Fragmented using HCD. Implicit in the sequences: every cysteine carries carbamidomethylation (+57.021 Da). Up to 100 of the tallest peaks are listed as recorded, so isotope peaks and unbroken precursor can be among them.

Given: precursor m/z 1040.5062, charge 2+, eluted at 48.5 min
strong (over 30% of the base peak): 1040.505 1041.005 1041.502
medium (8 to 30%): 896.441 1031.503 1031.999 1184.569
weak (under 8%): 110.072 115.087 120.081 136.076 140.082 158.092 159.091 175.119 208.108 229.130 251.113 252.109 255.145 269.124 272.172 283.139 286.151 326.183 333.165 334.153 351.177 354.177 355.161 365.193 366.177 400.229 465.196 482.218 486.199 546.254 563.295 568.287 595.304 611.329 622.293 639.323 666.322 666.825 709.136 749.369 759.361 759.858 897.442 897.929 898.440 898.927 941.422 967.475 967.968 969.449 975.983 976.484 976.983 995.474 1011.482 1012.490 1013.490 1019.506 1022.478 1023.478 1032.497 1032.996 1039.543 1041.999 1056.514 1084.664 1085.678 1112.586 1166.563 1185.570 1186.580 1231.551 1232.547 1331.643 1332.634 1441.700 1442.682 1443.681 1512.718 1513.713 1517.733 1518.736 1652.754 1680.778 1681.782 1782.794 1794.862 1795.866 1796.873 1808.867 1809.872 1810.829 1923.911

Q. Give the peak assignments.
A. 1040.505 = precursor^2; 1041.005 = precursor^2 13C; 1041.502 = precursor^2 13C2; 896.441 = y6; 1031.503 = precursor-18^2; 1031.999 = precursor-18^2 13C; 1184.569 = b12; 1032.497 = precursor-18^2 13C2; 975.983 = y17^2; 976.484 = y17^2 13C; 269.124 = b2-17; 897.442 = y6 13C; 1794.862 = y16; 1185.570 = b12 13C; 1441.700 = y11; 286.151 = b2; 255.145 = y2-17; 1795.866 = y16 13C; 272.172 = y2; 976.983 = y17^2 13C2; 898.440 = y6 13C2; 897.929 = y16^2; 354.177 = PGGAA internal; 159.091 = immonium W; 1808.867 = b16; 639.323 = b7; 1809.872 = b16 13C; 1186.580 = b12 13C2; 1512.718 = y12; 1796.873 = y16 13C2; 1331.643 = b13; 175.119 = y1; 1041.999 = precursor^2 13C3; 1680.778 = b15; 136.076 = immonium Y; 1231.551 = y9; 283.139 = PGGA internal; 749.369 = y5; 967.475 = y17-17^2; 1032.996 = precursor-18^2 13C3; 622.293 = b7-17; 1513.713 = y12 13C; 967.968 = y17-17^2 13C; 1681.782 = b15 13C; 1011.482 = y7; 1517.733 = b14; 366.177 = b3-17; 1166.563 = b12-18; 365.193 = b3-18; 546.254 = PLGYD internal; 400.229 = y3; 759.361 = b14^2; 568.287 = b6; 611.329 = a7; 334.153 = FW internal; 563.295 = y4; 1518.736 = b14 13C; 158.092 = y1-17; 759.858 = b14^2 13C; 1232.547 = y9 13C; 666.825 = b13^2 13C; 666.322 = b13^2; 120.081 = immonium F

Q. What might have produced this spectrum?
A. ERPGGAAPLGYDFWYQPR
How sure: 99%

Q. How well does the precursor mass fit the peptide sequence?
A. Computed m/z 1040.5054, giving +0.8 ppm error.

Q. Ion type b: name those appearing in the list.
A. b2, b6, b7, b12, b13, b14, b15 and b16.

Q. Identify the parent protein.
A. Methanethiol oxidase (SELENBP1, Q13228), residues 178 to 195.

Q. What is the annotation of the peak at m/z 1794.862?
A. Ion: y16. m/z: 1794.862. Corresponds to the last 16 residues (PGGAAPLGYDFWYQPR), charge 1+.